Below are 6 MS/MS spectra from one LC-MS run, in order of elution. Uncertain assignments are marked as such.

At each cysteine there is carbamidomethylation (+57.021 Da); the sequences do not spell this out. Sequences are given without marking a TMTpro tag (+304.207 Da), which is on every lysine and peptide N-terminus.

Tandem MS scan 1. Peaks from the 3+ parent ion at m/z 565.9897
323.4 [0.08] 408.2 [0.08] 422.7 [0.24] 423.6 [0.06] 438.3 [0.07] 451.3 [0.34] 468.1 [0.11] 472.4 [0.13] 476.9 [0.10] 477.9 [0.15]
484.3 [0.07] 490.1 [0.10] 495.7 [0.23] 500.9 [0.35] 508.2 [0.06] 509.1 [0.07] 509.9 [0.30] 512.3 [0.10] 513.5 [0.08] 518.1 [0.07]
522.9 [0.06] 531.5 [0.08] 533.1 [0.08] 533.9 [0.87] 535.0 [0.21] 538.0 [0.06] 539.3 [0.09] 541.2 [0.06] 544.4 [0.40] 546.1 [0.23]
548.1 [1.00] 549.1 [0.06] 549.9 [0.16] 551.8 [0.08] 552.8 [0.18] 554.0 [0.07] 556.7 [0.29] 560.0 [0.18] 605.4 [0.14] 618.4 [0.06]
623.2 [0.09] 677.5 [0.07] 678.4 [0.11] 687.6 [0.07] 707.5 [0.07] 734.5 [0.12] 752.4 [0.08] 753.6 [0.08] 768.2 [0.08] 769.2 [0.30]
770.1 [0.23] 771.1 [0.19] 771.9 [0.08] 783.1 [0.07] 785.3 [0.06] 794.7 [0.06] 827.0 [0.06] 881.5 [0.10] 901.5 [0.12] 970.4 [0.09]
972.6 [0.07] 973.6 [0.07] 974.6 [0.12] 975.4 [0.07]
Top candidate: not identified
Precursor neutral mass: 1694.947 Da

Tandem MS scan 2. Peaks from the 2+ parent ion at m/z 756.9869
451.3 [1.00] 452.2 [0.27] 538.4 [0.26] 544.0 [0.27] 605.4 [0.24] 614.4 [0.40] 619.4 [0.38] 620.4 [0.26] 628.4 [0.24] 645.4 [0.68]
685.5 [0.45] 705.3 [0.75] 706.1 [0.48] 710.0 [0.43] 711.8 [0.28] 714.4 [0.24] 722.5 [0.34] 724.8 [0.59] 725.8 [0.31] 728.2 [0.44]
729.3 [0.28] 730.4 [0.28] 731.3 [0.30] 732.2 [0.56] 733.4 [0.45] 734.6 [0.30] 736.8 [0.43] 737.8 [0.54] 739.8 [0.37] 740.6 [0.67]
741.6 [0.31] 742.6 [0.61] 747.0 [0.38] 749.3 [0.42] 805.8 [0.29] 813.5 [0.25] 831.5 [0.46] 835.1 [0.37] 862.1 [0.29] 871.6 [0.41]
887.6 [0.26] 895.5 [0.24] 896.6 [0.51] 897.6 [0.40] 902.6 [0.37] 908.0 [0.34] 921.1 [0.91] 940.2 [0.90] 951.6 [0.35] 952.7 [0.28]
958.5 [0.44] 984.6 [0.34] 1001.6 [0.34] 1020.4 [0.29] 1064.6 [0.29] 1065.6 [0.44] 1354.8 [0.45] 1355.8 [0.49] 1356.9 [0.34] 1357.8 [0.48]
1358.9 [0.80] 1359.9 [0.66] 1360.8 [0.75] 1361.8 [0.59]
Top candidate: unidentified
Precursor neutral mass: 1511.959 Da

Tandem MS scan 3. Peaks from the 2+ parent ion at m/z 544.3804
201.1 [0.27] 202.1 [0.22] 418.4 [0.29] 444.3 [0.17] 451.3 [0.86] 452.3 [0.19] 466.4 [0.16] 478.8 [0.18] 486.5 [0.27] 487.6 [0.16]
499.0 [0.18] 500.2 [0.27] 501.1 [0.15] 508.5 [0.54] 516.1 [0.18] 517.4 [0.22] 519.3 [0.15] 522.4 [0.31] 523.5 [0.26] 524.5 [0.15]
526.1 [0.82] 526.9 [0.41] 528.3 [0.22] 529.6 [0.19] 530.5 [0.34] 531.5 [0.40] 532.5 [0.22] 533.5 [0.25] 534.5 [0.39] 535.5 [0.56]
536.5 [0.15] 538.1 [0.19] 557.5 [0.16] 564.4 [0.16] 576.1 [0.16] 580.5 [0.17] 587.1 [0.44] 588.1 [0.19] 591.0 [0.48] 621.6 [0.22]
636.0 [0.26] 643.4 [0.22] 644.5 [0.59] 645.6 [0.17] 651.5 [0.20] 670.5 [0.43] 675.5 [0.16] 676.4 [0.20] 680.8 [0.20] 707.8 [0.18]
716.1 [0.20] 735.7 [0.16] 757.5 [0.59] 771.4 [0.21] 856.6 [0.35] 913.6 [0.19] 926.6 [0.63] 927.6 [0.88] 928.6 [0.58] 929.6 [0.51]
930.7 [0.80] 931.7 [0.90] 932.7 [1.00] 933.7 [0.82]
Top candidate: LLILVGR (0.85)
Mass error: +1.2 ppm
Matched intensity: 16%
Protein: C->U-editing enzyme APOBEC-2 (APOBEC2, Q9Y235)
Precursor neutral mass: 1086.746 Da
Peak identities:
757.5,b4
644.5,b3
535.5,p-H2O^2
670.5,y6
856.6,b5
418.4,b1
913.6,b6
444.3,y4
645.6,b3 M+1
557.5,y5

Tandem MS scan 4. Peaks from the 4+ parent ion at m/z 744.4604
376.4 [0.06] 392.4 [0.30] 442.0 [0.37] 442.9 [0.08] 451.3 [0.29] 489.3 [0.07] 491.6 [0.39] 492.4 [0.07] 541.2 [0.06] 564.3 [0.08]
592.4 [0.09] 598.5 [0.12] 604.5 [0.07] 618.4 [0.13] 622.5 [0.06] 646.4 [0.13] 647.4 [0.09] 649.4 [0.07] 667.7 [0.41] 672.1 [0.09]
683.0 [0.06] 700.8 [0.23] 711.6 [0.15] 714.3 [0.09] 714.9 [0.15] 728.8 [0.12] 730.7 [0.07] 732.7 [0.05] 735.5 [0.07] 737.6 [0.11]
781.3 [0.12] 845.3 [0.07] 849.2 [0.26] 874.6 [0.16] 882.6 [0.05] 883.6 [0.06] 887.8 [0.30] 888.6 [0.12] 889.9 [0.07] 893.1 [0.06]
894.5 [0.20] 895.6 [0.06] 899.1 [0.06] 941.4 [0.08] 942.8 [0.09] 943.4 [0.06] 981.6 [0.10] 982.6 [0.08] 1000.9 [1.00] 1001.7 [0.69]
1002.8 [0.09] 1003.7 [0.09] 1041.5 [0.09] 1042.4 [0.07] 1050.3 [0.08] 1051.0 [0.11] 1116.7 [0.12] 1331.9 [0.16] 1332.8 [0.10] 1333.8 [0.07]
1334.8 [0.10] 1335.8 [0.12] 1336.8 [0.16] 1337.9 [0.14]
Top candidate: no reliable match
Precursor neutral mass: 2973.812 Da

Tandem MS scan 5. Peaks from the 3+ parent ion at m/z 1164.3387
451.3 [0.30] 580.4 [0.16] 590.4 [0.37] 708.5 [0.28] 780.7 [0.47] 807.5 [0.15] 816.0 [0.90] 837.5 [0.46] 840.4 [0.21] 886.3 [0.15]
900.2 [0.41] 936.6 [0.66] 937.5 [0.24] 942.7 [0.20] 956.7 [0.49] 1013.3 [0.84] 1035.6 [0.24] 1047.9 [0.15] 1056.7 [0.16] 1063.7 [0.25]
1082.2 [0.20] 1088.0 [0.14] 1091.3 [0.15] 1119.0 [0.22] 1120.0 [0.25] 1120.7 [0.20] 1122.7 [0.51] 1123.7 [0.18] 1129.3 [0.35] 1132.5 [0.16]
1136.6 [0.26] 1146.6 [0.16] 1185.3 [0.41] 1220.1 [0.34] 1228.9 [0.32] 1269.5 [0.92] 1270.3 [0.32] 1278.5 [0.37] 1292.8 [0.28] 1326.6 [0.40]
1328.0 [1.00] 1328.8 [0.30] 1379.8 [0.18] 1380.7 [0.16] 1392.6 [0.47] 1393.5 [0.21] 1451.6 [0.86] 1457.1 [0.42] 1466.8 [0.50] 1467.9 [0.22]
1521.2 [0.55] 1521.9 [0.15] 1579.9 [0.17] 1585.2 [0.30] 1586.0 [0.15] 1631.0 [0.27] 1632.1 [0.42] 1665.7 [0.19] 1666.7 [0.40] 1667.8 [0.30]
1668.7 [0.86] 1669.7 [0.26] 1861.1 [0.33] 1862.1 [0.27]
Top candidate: unassigned
Precursor neutral mass: 3489.994 Da

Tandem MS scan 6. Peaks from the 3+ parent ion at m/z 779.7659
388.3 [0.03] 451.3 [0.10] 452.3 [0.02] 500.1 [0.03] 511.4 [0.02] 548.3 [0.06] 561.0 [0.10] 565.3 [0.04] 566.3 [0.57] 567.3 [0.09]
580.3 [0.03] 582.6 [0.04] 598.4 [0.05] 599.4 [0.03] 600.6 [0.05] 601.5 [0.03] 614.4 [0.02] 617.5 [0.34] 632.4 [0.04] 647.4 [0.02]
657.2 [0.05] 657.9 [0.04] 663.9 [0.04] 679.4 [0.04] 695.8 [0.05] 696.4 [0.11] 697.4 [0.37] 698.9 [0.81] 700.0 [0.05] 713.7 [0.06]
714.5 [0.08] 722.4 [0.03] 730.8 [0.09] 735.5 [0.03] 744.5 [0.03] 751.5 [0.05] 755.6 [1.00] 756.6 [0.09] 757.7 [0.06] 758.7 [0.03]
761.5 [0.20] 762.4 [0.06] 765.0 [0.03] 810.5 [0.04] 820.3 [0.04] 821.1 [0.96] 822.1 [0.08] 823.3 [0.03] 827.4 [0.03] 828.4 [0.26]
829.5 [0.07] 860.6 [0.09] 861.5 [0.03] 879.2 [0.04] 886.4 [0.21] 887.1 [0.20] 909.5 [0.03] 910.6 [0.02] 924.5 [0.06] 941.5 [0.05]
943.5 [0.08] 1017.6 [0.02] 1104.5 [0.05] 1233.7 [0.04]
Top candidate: no confident match
Precursor neutral mass: 2336.276 Da

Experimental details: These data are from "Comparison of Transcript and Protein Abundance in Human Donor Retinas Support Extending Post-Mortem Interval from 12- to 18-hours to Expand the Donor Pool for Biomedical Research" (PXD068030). The sample was prepared from Homo sapiens. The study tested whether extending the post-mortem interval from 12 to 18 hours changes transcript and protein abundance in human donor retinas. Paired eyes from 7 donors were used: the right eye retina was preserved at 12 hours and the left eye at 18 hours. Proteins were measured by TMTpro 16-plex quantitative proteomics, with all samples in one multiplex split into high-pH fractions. Recorded for this sample: material: retina (macular punch inferior to fovea); mixed in multiplex: post-mortem interval 12 h and 18 h, 7 donors; fraction: high pH fraction 34% acetonitrile. Digestion: trypsin. Instrument used: Orbitrap Eclipse. Fragmentation used: CID. Fragment masses are of low resolution, good to about 0.5 m/z.